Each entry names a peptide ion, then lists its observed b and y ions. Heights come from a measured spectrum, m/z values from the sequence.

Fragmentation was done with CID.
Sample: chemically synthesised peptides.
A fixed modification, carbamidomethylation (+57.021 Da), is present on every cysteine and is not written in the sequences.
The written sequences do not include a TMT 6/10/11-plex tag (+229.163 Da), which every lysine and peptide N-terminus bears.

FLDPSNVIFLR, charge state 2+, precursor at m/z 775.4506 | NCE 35
377.2386/7 b_1
490.3227/6 b_2
605.3496/83 b_3
903.4774/4 b_6
945.5516/100 y_8
1002.5458/4 b_7
1060.5786/5 y_9
1115.6299/3 b_8
1173.6626/5 y_10
1262.6982/2 b_9
1375.7823/2 b_10

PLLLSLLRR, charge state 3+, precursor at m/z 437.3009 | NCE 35
175.1190/27 y_1
222.6557/2 y_3^2
279.1977/6 y_4^2
322.7137/14 y_5^2
327.2230/1 b_1
331.2201/5 y_2
379.2558/11 y_6^2
440.3070/10 b_2
444.3041/8 y_3
492.3398/3 y_8^2
553.3911/66 b_3
557.3882/5 y_4
568.3918/100 b_8^2
644.4202/11 y_5
666.4752/16 b_4
753.5072/10 b_5
757.5043/2 y_6
866.5912/3 b_6
979.6753/3 b_7

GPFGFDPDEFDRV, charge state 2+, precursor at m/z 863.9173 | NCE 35
274.1874/6 y_2
287.1917/2 b_1
531.3129/3 b_3
536.2827/8 y_4
588.3343/4 b_4
665.3253/41 y_5
735.4027/7 b_5
780.3522/1 y_6
805.3779/8 b_12^2
850.4297/100 b_6
877.4050/100 y_7
992.4319/2 y_8
1062.5094/26 b_8
1139.5004/1 y_9
1191.5520/6 b_9
1196.5219/2 y_10
1338.6204/1 b_10
1440.6431/2 y_12
1453.6473/10 b_11

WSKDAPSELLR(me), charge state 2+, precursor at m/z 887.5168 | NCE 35
415.3027/5 y_3
416.2495/5 b_1
503.2816/2 b_2
523.8054/2 b_5^2
615.8478/1 b_7^2
631.3774/2 y_5
636.3797/2 y_9^2
679.8957/18 y_10^2
728.4301/9 y_6
736.9111/23 b_9^2
793.4531/23 b_10^2
799.4672/96 y_7
860.5394/5 b_3
914.4942/5 y_8
975.5664/100 b_4
1046.6035/9 b_5
1230.6884/1 b_7
1271.7521/2 y_9
1358.7841/8 y_10
1359.7308/10 b_8
1472.8149/4 b_9
1585.8990/8 b_10

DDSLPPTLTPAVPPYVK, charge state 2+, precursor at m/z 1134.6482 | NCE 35
345.1971/2 b_1
376.2757/4 y_1
460.2241/12 b_2
475.3441/3 y_2
547.2561/9 b_3
638.4075/6 y_3
660.3402/27 b_4
735.4603/5 y_4
757.3929/3 b_5
804.9818/17 y_13^2
832.5130/100 y_5
931.5814/6 y_6
955.4934/3 b_7
1002.6185/1 y_7
1068.5775/10 b_8
1099.6713/26 y_8
1169.6251/14 b_9
1200.7190/8 y_9
1313.8031/2 y_10
1337.7150/6 b_11
1436.7834/44 b_12
1511.9034/2 y_12
1608.9563/24 y_13
1809.0724/3 y_15
1893.0208/1 b_16
1924.0992/1 y_16

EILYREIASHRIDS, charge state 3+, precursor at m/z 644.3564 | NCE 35
359.2128/2 b_1
452.7763/5 b_5^2
472.2969/3 b_2
490.2620/1 y_4
517.2976/4 b_6^2
573.8397/2 b_7^2
585.3809/10 b_3
592.3126/7 y_10^2
609.3582/100 b_8^2
627.3209/3 y_5
652.8742/1 b_9^2
714.3529/2 y_6
721.4037/5 b_10^2
730.3862/3 y_12^2
748.4443/2 b_4
785.3900/3 y_7
786.9283/4 y_13^2
898.4741/2 y_8
1027.5167/2 y_9